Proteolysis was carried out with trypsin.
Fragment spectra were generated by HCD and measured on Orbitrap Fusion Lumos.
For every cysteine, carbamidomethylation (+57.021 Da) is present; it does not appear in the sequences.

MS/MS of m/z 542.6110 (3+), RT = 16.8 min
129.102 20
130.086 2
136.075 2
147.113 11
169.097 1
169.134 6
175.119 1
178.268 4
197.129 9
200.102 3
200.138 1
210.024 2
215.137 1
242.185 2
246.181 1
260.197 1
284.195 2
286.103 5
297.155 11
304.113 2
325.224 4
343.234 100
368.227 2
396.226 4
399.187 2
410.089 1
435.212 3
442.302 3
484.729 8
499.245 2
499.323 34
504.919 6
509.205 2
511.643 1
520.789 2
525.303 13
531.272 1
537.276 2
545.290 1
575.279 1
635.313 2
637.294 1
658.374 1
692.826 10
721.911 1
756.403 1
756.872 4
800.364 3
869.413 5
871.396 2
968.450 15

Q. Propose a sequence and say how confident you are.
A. IKDSTLPAYKDSCK [99%]

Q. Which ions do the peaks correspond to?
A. 129.102 = y1-H2O, 968.450 = y8, 147.113 = y1, 692.826 = y12++, 484.729 = y8++, 504.919 = y13+++, 286.103 = DST-H2O internal, 756.872 = y13++, 800.364 = y6, 509.205 = y4, 304.113 = DST internal, 635.313 = y11++, 136.075 = Y immonium, 871.396 = y7, 242.185 = b2, 130.086 = y1-NH3, 658.374 = b6, 545.290 = b5, 575.279 = PAYKD internal, 637.294 = y5